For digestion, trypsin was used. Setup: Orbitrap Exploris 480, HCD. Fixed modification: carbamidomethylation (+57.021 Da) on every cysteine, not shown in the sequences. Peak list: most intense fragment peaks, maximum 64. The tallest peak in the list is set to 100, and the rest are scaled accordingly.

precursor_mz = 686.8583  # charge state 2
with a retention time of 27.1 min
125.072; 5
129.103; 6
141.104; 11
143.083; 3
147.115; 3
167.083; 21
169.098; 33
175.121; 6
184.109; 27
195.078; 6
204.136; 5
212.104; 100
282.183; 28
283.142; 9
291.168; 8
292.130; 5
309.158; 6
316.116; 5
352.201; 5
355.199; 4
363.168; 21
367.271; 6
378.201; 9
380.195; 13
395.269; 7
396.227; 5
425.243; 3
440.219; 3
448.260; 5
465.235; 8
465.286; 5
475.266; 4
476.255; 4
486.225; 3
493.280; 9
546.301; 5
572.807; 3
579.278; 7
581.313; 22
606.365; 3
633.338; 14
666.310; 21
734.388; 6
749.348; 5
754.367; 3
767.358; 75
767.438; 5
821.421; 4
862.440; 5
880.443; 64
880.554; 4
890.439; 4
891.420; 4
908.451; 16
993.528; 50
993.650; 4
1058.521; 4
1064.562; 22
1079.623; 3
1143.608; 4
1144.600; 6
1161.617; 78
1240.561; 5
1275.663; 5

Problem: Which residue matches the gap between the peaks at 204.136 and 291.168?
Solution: The spacing of 87.032 matches serine (S), whose residue mass is 87.032.

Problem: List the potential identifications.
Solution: PNPALITSNSSSGK (prob. 0.99)

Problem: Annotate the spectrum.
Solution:
y1 147.115
y2 204.136
y3 291.168
y4 378.201
y5 465.235
y6 579.278
y7 666.310
y8 767.358
y9 880.443
y10 993.528
y11 1064.562
y12 1161.617
y12 2+ 581.313
y13 1275.663
b2 212.104
b3 309.158
b4 380.195
b5 493.280
b6 606.365
y1-H2O 129.103
y8-H2O 749.348
y9-H2O 862.440
y12-H2O 1143.608
y12-NH3 1144.600
b2-NH3 195.078
b3-NH3 292.130
b4-NH3 363.168
b5-H2O 475.266
b5-NH3 476.255
a2 184.109
a4 352.201
a5 465.286
internal PA-CO 141.104
internal PA 169.098
internal PAL 282.183
internal NPA 283.142
internal PALI 395.269
internal NPAL 396.227

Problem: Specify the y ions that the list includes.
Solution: y1, y2, y3, y4, y5, y6, y7, y8, y9, y10, y11, y12 and y13.

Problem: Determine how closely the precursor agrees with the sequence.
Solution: Referenced to the computed m/z of 686.8570, the error is +1.9 ppm.

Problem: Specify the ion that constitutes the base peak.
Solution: That peak, m/z 212.104, is b2: the first 2 residues (PN), charge 1+.

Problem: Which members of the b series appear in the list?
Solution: b2, b3, b4, b5 and b6.